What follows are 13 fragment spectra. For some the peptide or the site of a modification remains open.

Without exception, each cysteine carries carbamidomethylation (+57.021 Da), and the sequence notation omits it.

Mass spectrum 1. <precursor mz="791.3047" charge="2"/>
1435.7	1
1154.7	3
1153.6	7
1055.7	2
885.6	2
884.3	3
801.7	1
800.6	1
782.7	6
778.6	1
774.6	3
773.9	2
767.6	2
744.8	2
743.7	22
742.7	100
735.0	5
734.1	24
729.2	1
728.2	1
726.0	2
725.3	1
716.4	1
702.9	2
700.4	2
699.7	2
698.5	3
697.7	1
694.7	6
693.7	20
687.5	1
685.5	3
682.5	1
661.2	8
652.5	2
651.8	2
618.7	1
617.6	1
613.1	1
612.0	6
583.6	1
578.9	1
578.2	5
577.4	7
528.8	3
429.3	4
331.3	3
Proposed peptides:
1. [+42.0106]-IKIEQ[+0.9840]SEN[+0.9840]S[+79.9663]S[+79.9663]DK (moderate, 70%)
2. [+42.0106]-IKIEQ[+0.9840]S[+79.9663]EN[+0.9840]SS[+79.9663]DK (very weak, 5%)
The peaks do not settle the modification site.
Labelled peaks, assuming the first:
y3-98 331.3
y3 429.3
b9(2+) 577.4
b10-98(2+) 612.0
parent-98(2+) 742.7
b9-98 1055.7
b9 1153.6
b9 M+1 1154.7
b11 1435.7

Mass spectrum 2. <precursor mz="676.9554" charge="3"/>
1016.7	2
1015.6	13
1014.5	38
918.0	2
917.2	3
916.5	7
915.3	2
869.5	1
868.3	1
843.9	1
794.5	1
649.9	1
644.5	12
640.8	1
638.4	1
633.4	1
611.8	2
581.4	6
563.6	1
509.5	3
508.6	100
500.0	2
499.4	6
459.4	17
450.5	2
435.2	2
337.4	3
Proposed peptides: no confident match

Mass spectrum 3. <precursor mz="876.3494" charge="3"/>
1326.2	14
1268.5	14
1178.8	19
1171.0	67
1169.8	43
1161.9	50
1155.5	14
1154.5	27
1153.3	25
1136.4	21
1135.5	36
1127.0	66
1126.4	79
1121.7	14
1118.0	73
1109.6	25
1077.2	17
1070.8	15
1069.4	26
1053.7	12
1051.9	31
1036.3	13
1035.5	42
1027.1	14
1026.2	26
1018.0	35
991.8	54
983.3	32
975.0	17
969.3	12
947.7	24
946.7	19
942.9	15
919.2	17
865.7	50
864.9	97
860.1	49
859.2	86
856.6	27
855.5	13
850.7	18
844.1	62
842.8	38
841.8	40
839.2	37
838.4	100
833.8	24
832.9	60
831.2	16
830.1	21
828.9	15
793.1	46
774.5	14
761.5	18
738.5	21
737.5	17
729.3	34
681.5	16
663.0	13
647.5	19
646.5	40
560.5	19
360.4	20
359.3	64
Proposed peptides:
1. [+42.0106]-GDSDRDS[+79.9663]GGGQN[+0.9840]GNNQNGQSSLSPR (very weak, 25%)
2. [+42.0106]-GDSDRDS[+79.9663]GGGQNGNNQN[+0.9840]GQSSLSPR (very weak, 25%)
3. [+42.0106]-GDS[+79.9663]DRDSGGGQNGNN[+0.9840]QNGQSSLSPR (very weak, 15%)
4. [+42.0106]-GDSDRDS[+79.9663]GGGQNGN[+0.9840]NQNGQSSLSPR (very weak, 10%)
The peaks do not settle the modification site.
Labelled peaks, assuming the first:
y3 359.3
y3 M+1 360.4
y6 646.5
y6 M+1 647.5
y14(2+) 737.5
y7 774.5
y16(2+) 830.1
b16(2+) 841.8
parent-98(3+) 844.1
b9 969.3
b19(2+) 991.8
b10 1026.2
b10 M+1 1027.1
b21-18(2+) 1069.4
b11 or y22-18(2+) 1154.5
b23(2+) 1178.8

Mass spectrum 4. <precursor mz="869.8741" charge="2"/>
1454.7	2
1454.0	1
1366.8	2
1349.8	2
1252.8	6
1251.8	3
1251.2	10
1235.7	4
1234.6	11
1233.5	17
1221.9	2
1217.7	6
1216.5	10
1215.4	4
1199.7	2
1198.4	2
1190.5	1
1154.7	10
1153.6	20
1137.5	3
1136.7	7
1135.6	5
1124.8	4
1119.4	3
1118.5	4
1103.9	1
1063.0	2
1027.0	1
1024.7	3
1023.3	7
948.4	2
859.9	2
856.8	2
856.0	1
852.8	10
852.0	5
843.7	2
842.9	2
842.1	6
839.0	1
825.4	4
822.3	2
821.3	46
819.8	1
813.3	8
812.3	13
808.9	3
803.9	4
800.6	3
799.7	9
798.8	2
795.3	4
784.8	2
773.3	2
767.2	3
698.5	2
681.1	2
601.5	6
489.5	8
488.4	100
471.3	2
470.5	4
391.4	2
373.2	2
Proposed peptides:
1. NGNSNQTGS[+79.9663]PTLPSER (strong, 95%)
Mods: phosphorylation on S9 | Elemental formula: C65H108N23O31P | Theoretical neutral mass: 1737.7319 Da | Protein: Double-stranded RNA-binding protein 4 (DBR4, Q8H1D4) | Taxon: Arabidopsis thaliana | Order not fixed by the main ion series: N1-N5, T7-S9, P10-T11, S14-R16
Labelled peaks:
y3 391.4
y4 488.4
y4 M+1 489.5
y5 601.5
y7 799.7
y7 M+1 800.6
parent-98(2+) 821.3
y10 1124.8
b12-98 1153.6
b12-18 1233.5
b12-18 M+1 1234.6
b12 1251.8
y11 1252.8

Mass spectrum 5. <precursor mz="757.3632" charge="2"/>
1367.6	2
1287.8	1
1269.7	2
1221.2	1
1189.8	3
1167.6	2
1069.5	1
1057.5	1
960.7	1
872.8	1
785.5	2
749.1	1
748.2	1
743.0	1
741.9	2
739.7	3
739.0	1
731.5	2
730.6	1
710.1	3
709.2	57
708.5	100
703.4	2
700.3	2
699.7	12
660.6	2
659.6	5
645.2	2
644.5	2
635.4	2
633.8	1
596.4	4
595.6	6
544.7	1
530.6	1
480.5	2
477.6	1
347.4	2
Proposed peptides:
1. LITESSGS[+79.9663]PSKAEK (moderate, 65%)
2. LITES[+79.9663]SGSPSKAEK (very weak, 20%)
3. LITESS[+79.9663]GSPSKAEK (very weak, 10%)
The peaks do not settle the modification site.
Protein: Exocyst complex component SEC5A (SEC5A, Q8S3U9) | Taxon: Arabidopsis thaliana
Labelled peaks, assuming the first:
y12-98(2+) 595.6
y12(2+) 644.5
y6 659.6
y6 M+1 660.6
parent-98(2+) 708.5
y8-98 785.5
b11 1167.6
y12-98 1189.8
b13 1367.6

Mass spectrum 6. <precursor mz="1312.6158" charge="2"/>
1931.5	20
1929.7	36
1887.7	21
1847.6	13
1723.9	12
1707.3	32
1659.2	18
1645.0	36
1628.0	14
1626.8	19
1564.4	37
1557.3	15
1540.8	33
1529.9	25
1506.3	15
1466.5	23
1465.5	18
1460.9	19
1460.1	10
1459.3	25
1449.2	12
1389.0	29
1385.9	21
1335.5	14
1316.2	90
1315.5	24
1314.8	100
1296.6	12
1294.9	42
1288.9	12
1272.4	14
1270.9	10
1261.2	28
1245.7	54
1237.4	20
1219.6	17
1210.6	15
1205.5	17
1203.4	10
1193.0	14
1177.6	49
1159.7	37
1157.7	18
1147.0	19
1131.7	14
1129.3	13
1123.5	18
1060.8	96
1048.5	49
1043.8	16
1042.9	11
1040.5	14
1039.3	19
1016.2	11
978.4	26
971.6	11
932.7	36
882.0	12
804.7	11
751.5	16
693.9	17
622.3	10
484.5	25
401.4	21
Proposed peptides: no reliable match

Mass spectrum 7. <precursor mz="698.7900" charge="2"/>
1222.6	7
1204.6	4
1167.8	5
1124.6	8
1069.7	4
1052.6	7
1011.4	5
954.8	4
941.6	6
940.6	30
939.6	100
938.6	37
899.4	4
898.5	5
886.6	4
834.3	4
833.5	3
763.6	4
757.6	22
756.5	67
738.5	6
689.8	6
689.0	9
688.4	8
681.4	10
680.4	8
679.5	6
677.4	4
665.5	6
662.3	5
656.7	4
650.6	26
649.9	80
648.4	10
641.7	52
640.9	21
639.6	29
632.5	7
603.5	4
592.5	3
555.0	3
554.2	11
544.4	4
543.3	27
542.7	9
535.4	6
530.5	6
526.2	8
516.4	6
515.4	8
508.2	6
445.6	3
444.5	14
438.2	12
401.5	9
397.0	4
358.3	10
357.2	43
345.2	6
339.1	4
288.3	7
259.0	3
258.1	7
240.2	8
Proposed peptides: unidentified

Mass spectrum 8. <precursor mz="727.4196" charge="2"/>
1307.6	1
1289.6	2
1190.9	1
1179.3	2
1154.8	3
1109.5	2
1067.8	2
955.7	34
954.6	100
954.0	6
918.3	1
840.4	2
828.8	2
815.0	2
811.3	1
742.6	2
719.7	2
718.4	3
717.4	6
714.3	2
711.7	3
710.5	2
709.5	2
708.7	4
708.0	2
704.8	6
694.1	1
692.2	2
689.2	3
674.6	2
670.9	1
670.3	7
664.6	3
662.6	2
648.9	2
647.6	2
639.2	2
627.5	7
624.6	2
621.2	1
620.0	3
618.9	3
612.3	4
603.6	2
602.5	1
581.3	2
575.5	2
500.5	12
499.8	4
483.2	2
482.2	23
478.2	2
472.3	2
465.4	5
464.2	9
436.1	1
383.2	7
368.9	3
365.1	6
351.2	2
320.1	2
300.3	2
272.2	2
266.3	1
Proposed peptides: unassigned

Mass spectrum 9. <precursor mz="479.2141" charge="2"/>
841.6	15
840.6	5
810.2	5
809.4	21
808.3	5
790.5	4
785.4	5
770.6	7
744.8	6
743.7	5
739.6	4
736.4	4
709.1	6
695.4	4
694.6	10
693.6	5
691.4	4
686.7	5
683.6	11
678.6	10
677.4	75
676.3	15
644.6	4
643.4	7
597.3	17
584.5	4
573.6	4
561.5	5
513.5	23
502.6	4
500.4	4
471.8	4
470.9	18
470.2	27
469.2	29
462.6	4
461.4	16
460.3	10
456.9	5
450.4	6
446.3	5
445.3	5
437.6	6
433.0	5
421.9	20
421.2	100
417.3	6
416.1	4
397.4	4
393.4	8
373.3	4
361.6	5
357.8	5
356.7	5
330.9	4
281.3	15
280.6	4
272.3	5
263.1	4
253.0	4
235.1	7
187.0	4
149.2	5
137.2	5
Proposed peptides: unassigned

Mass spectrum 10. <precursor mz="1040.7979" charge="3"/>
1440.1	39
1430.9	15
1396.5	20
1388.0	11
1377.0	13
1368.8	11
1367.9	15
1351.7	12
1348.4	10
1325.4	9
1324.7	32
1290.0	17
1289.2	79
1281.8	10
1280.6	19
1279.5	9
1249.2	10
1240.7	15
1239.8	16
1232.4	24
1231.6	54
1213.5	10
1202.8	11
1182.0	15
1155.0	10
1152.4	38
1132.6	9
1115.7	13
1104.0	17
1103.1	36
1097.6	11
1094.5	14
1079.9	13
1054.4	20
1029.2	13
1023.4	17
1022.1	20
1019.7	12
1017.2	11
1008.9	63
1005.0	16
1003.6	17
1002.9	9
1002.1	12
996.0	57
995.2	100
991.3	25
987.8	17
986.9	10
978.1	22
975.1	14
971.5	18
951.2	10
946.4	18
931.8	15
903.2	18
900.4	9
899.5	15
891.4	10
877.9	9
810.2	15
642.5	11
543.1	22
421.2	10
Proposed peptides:
1. NGASGSANGTVSQ[+0.9840]PSAQGSFTELPSHNPS[+79.9663]PR (weak, 55%)
2. NGASGSAN[+0.9840]GTVSQPSAQGSFTELPS[+79.9663]HNPSPR (very weak, 10%)
3. NGASGSANGTVSQ[+0.9840]PSAQGSFTELPS[+79.9663]HNPSPR (very weak, 10%)
4. NGASGSANGTVSQPSAQ[+0.9840]GSFTELPS[+79.9663]HNPSPR (very weak, 10%)
The peaks do not settle the modification site.
Protein: La-related protein 1C (LARP1C, Q94K80) | Taxon: Arabidopsis thaliana
Labelled peaks, assuming the first:
y3-18 421.2
b11-17 899.5
b11-17 M+1 900.4
y16(2+) 903.2
y17(2+) or y18-98(2+) 946.4
y8 971.5
y18(2+) 995.2
b12 1003.6
y20(2+) 1103.1
b13 1132.6
y21(2+) 1152.4
y10 1213.5
y23(2+) 1231.6
y24-98(2+) 1239.8
y26(2+) 1367.9
y27(2+) 1396.5
y28(2+) 1440.1

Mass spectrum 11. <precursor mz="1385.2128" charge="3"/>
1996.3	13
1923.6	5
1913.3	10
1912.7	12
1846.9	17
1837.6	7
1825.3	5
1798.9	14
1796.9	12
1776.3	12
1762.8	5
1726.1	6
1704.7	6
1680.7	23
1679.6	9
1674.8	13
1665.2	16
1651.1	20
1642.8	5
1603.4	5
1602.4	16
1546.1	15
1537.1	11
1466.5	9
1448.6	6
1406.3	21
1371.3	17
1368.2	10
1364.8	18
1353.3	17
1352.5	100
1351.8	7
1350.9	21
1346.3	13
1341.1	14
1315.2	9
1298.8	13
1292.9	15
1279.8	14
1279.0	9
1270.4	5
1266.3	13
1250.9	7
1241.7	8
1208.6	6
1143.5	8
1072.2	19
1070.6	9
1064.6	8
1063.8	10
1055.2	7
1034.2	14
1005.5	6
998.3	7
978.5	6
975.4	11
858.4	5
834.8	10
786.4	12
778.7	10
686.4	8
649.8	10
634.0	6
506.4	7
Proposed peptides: no reliable match

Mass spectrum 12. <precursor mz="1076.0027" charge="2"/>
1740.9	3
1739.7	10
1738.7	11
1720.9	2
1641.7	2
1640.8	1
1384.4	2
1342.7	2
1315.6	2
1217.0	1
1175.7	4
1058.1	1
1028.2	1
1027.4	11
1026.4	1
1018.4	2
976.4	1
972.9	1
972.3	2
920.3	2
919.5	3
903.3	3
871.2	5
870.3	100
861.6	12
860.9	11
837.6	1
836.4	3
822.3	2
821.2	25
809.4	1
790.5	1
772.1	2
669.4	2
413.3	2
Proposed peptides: unidentified

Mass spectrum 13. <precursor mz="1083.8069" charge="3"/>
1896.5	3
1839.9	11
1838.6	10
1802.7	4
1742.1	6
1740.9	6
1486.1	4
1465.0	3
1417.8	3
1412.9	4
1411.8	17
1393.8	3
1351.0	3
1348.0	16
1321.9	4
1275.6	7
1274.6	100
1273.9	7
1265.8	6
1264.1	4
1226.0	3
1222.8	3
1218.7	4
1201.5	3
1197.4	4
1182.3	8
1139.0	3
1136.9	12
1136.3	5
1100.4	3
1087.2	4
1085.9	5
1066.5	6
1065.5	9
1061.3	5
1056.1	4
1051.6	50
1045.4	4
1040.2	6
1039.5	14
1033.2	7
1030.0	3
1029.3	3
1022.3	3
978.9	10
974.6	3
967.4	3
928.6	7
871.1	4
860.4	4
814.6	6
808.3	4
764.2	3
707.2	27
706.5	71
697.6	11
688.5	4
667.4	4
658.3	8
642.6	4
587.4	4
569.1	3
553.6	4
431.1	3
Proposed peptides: no peptide assigned

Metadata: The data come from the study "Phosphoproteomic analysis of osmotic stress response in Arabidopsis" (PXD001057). This sample is of Arabidopsis thaliana origin. Instrument | LTQ Orbitrap. Fragments were measured at unit resolution, so match them within 0.5 m/z.